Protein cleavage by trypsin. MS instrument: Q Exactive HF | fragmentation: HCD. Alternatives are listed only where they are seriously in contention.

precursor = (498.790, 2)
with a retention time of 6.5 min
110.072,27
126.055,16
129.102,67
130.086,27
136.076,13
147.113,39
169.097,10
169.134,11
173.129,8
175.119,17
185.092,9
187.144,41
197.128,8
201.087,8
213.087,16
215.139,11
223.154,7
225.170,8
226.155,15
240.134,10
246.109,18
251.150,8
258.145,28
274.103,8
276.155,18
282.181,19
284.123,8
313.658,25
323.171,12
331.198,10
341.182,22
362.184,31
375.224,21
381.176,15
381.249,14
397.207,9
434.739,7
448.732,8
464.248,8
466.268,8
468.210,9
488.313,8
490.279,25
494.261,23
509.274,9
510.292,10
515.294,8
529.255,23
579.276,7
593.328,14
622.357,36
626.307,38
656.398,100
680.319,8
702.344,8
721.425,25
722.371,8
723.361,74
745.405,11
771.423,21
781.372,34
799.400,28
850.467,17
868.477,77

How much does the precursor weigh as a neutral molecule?
Subtract 1.00728 from the m/z and multiply the result by 2: 995.565 Da.

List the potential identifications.
KPDPAIVEK (secure, 99%)

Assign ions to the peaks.
mz,ion
129.102,y_1-H2O
130.086,y_1-NH3
147.113,y_1
226.155,b_2
258.145,y_2-H2O
276.155,y_2
282.181,int PAI
284.123,int DPA
323.171,b_3-H2O
341.182,b_3
375.224,y_3
381.176,int PDPA
381.249,int PAIV
397.207,int DPAI
434.739,y_8²⁺
488.313,y_4
490.279,prec-NH3²⁺
494.261,int PDPAI
509.274,b_5
510.292,int PAIVE
593.328,int PDPAIV
622.357,b_6
656.398,y_6
721.425,b_7
771.423,y_7
850.467,b_8
868.477,y_8